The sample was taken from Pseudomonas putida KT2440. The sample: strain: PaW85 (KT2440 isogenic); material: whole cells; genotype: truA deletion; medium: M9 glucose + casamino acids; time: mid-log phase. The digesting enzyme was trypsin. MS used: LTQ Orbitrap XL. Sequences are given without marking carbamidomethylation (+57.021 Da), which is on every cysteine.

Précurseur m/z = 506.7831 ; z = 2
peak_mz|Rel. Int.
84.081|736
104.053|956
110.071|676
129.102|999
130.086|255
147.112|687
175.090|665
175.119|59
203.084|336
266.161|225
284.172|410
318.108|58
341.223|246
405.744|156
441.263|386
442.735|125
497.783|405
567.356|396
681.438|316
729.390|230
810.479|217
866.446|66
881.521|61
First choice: MADKGIIHK
Reliability: confident
Formula: C44H77N13O12S; Precursor error: -1.9 ppm; Matched intensity: 91%; Cleavages seen: 6 of 8; Protein match: Small ribosomal subunit protein bS20 (rpsT, Q88Q95); Taxon: Pseudomonas putida; Observed mass: 1011.552 Da; Residues the ladder does not order: G5-I7
Ion assignments: 147.112 is y1, 284.172 is y2, 567.356 is y5, 810.479 is y7, 405.744 is y7 2+, 881.521 is y8, 441.263 is y8 2+, 203.084 is b2, 318.108 is b3, 729.390 is b7, 866.446 is b8, 129.102 is y1-H2O, 130.086 is y1-NH3, 266.161 is y2-H2O, 175.090 is a2, 497.783 is p-H2O 2+, 84.081 is immonium K-NH3, 104.053 is immonium M, 110.071 is immonium H